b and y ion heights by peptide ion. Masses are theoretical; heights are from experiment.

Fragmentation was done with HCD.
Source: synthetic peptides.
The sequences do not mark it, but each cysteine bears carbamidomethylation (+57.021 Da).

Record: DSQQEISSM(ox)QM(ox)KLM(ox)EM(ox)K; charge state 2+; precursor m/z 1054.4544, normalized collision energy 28
147.113 14 y1
294.148 37 y2
331.125 21 b3
423.191 23 y3
459.183 30 b4
570.226 43 y4
588.226 98 b5
683.310 29 y5
701.310 42 b6
889.396 28 y14^2
958.441 100 y7
996.941 59 y16^2
1407.599 24 y11

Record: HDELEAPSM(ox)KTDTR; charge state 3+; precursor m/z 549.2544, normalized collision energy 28
175.119 2 y1
253.093 18 b2
276.167 100 y2
310.672 2 y5^2
312.635 1 b5^2
348.153 1 b6^2
382.136 6 b3
384.189 3 y6^2
391.194 2 y3
396.680 1 b7^2
427.705 1 y7^2
440.196 1 b8^2
476.232 24 y8^2
492.241 12 y4
495.220 8 b4
511.750 26 y9^2
576.272 3 y10^2
577.761 1 b10^2
620.336 9 y5
624.262 25 b5
628.285 2 b11^2
632.814 5 y11^2
685.798 78 b12^2
695.299 34 b6
697.335 13 y12^2
754.849 19 y13^2
767.372 3 y6
792.352 1 b7
854.404 5 y7
879.384 2 b8
951.456 6 y8
1022.494 1 y9
1026.420 2 b9
1151.536 1 y10

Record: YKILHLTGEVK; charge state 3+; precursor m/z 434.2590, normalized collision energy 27
147.113 64 y1
246.181 53 y2
292.166 26 b2
328.200 32 b5^2
384.742 11 b6^2
392.222 57 y7^2
435.266 63 b7^2
448.764 29 y8^2
505.306 100 y9^2
528.298 33 b9^2
533.293 66 y5
569.353 79 y10^2
646.377 31 y6
655.393 21 b5
783.436 30 y7

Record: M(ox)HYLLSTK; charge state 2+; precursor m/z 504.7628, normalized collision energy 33
147.113 46 y1
248.160 33 y2
285.102 55 b2
335.193 47 y3
381.186 2 b6^2
431.245 58 y7^2
448.165 43 b3
448.277 30 y4
561.249 32 b4
561.361 37 y5
674.333 20 b5
724.424 100 y6
761.365 5 b6
861.483 18 y7